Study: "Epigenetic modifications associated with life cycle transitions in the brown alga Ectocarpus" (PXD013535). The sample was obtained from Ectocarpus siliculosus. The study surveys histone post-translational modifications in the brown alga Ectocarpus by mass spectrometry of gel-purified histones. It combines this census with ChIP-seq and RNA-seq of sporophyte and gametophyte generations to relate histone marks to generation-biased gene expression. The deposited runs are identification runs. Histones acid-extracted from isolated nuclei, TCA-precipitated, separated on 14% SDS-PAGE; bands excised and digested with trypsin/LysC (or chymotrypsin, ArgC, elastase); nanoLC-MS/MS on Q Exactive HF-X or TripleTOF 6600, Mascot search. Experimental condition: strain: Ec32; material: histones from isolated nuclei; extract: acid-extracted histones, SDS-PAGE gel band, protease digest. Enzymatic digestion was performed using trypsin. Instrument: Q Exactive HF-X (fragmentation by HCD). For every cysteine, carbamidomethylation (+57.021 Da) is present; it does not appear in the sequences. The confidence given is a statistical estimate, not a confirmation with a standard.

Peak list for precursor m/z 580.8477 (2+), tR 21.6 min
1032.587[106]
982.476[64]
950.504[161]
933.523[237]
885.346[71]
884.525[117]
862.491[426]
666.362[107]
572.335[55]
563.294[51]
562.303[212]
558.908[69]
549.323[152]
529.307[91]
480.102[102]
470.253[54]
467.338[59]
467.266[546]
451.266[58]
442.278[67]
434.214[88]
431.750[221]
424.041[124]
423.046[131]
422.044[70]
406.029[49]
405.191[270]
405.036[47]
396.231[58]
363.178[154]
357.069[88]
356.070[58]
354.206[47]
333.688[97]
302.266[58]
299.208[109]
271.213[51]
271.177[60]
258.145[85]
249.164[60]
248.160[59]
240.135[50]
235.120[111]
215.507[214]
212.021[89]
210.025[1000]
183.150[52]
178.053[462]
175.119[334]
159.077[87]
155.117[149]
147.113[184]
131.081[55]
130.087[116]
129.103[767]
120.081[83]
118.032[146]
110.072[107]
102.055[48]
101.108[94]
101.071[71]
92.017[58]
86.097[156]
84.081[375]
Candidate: KVAPVHSGPLR
Confidence: 99%
Also possible: none found
PTMs: none
Formula: C52H89N17O13
Monoisotopic mass: 1159.6826 Da
Mass error: -1.5 ppm
Bond coverage: 7 of 10
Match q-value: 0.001
Protein: Uncharacterized protein (Esi_0094_0056, D7G915)
Location: 26-36
Taxon: Ectocarpus siliculosus
Precursor neutral mass: 1159.681 Da
Stretches of unproven order: P4-V5, G8-L10
Fragment ions:
y1	175.119
y4	442.278
y5	529.307
y6	666.362
y6^2	333.688
y8	862.491
y8^2	431.750
y9	933.523
y9^2	467.266
y10	1032.587
b3	299.208
y2-NH3	271.177
a1	101.108
a3	271.213
precursor-NH3^2	572.335
imm K-NH3	84.081
imm L/I	86.097
imm H	110.072